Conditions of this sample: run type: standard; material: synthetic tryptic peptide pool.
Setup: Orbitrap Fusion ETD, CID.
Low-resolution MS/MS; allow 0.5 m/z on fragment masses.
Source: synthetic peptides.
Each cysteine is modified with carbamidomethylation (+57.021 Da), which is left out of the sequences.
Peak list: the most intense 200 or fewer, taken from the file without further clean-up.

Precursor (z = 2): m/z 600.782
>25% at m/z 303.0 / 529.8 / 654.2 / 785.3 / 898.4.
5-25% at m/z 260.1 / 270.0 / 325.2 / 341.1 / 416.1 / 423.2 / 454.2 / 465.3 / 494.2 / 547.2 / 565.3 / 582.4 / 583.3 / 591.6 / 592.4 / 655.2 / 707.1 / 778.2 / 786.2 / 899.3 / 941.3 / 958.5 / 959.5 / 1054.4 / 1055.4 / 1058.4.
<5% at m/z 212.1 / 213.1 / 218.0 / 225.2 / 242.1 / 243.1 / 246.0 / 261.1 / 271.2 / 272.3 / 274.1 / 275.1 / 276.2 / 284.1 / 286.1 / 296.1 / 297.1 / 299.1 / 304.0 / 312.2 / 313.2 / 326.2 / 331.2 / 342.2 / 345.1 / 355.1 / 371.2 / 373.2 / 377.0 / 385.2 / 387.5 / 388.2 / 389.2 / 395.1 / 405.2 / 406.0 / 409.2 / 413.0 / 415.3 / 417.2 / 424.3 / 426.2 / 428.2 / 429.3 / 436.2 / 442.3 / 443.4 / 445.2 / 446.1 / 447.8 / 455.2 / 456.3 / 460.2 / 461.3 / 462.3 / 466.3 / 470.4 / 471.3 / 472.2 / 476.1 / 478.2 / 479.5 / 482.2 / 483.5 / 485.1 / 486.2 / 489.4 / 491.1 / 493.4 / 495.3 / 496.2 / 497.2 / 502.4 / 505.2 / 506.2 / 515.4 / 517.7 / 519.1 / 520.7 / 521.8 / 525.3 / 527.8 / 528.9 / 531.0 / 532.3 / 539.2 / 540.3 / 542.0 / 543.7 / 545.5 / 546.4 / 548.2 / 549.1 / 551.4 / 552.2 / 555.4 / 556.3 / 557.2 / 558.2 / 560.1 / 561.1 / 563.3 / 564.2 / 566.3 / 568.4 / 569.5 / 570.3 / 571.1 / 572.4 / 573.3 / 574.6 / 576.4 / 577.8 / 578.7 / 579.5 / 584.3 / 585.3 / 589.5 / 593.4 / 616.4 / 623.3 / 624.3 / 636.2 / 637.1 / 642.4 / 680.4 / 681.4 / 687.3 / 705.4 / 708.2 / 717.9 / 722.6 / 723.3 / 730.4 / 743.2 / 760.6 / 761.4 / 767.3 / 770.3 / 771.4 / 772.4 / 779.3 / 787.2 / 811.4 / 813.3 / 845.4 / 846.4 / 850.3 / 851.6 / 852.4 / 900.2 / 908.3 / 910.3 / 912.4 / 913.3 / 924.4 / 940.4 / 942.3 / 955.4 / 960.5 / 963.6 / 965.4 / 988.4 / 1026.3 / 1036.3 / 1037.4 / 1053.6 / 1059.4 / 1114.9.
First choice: AACIMCAYLK, 99%
PTMs: only the fixed ones
Molecular formula: C51H85N13O14S3
Monoisotopic mass: 1199.5501 Da
Intensity explained: 63%
Annotated peaks: 529.8 (y8++), 785.3 (y6), 898.4 (y7), 654.2 (y5), 303.0 (b3), 591.6 (prec-H2O++), 1054.4 (b9), 786.2 (y6 M+1), 941.3 (b8), 547.2 (b5), 899.3 (y7 M+1), 416.1 (b4), 423.2 (y3), 260.1 (y2), 1058.4 (y8), 778.2 (b7), 494.2 (y4), 565.3 (y9++), 655.2 (y5 M+1), 1055.4 (b9 M+1), 707.1 (b6), 242.1 (y2-H2O), 388.2 (a4), 942.3 (b8 M+1), 779.3 (b7 M+1), 1059.4 (y8 M+1), 548.2 (b5 M+1), 424.3 (y3 M+1), 417.2 (b4 M+1), 495.3 (y4 M+1), 708.2 (b6 M+1)